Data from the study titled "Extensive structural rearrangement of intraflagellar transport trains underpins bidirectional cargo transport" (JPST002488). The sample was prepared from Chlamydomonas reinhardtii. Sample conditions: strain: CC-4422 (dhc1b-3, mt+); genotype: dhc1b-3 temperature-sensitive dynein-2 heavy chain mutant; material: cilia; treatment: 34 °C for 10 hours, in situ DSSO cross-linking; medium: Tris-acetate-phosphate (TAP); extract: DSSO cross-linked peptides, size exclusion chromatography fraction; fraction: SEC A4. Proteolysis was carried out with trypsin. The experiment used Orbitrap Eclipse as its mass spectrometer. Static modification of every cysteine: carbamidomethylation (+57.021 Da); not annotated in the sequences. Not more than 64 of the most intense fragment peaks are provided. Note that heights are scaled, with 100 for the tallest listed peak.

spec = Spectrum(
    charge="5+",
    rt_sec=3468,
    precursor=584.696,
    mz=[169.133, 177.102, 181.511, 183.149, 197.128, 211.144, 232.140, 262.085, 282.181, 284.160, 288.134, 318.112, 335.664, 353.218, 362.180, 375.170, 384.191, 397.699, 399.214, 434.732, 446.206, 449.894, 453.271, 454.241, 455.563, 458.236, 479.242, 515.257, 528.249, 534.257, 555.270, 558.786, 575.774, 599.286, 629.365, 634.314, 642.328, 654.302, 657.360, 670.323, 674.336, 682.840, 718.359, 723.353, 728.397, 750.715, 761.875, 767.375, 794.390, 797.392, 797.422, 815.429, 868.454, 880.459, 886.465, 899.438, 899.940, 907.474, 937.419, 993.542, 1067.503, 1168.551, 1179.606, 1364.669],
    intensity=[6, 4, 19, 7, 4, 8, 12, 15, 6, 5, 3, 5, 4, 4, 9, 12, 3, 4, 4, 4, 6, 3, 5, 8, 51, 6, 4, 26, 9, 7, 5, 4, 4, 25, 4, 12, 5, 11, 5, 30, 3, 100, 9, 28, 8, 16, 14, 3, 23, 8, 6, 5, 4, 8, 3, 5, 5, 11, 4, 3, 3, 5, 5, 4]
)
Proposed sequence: MGEPLAAPLLEGFASAPVTCLAHAGPEGR
Estimated confidence: 99%
Runners-up: none found
Molecular formula: C128H203N35O39S2
Calculated mass: 2918.4419 Da
Intensity explained: 84%
Cleavages seen: 22 of 28
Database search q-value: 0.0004
Measured neutral mass: 2918.444 Da
Order not fixed by the main ion series: M1-E3, P4-L5, H23-A24, P26-E27, G28-R29
Peak assignments:
169.133,internal PV-CO
183.149,internal PL-CO
197.128,internal PV
211.144,internal PL
232.140,y2
262.085,internal TC
282.181,internal PLA
318.112,b3
353.218,internal PLAA
362.180,y7++
375.170,internal TCL
397.699,y8++
446.206,internal TCLA
453.271,internal PLLE
454.241,y9++
455.563,y13+++
458.236,y4
479.242,y14+++
515.257,y5
528.249,b5
534.257,y10++
575.774,y11-H2O++
599.286,b6
634.314,y12++
642.328,a7
657.360,internal PLLEGF
670.323,b7
682.840,y13++
718.359,y14++
723.353,y7
750.715,y22+++
761.875,y15++
767.375,b8
794.390,y8
797.392,y16++
880.459,b9
899.438,y18++
899.940,y18++ isotope
907.474,y9
993.542,b10
1067.503,y10
1168.551,y11
1179.606,b12
1364.669,y13